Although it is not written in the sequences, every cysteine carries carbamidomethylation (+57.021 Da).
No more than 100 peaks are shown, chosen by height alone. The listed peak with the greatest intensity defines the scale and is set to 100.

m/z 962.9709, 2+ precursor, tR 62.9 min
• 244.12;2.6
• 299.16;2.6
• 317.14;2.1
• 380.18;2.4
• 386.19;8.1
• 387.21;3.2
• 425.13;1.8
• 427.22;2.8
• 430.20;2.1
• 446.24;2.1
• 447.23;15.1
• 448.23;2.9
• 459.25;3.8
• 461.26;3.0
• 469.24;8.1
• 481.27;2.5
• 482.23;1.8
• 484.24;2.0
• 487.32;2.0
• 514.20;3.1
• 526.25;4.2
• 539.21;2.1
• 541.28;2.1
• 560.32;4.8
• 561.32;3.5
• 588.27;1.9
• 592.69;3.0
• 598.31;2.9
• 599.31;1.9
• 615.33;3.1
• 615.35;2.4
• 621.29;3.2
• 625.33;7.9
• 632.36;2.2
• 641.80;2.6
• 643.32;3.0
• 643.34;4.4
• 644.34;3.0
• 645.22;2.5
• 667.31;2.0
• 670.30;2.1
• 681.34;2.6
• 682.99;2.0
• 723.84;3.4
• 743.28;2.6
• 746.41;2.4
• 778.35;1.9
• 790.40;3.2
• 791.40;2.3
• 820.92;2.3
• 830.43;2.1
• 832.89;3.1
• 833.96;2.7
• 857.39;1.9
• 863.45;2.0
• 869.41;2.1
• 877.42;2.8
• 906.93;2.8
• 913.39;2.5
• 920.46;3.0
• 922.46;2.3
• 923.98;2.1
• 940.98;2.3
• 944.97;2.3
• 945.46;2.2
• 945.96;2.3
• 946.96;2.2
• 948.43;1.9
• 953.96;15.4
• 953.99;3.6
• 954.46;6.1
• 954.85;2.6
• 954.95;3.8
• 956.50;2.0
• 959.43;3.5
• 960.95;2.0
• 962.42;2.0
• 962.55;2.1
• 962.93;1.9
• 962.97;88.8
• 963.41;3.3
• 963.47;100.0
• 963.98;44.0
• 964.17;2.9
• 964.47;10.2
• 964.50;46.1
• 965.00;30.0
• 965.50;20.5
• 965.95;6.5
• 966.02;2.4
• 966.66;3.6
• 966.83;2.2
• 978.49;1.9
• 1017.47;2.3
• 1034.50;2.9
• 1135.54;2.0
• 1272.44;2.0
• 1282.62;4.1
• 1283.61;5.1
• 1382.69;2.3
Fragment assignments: 244.12 (y2-NH3+) | 317.14 (SGAT internal) | 430.20 (y3-NH3+) | 447.23 (y3+) | 448.23 (y3+ iso1) | 469.24 (b6-H2O+) | 560.32 (y4+) | 561.32 (y4+ iso1) | 615.35 (a8+) | 625.33 (b8-H2O+) | 643.34 (b8+) | 644.34 (b8+ iso1) | 790.40 (b9+) | 791.40 (b9+ iso1) | 869.41 (y16-NH3++) | 920.46 (y7+) | 953.96 (precursor-H2O++) | 954.46 (precursor-H2O++ iso1) | 954.95 (precursor-H2O++ iso2) | 1017.47 (y8-NH3+) | 1034.50 (y8+) | 1135.54 (y9+) | 1282.62 (y10+) | 1283.61 (y10+ iso1)
Candidate: LGSGATGVFTNSSWLWNK [probable]
PTMs: none
Peptide ends: one end was not made by the enzyme
Order not fixed by the main ion series: L1-V8, S12-W14, W16-K18

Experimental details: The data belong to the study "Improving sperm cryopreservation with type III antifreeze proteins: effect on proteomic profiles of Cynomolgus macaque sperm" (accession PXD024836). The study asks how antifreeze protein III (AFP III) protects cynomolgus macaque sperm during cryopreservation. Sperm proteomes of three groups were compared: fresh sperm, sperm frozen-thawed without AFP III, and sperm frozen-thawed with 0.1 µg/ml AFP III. Sample details: organism: Macaca fascicularis; material: sperm. Peptides were produced with trypsin as the protease. Source instrument: timsTOF Pro.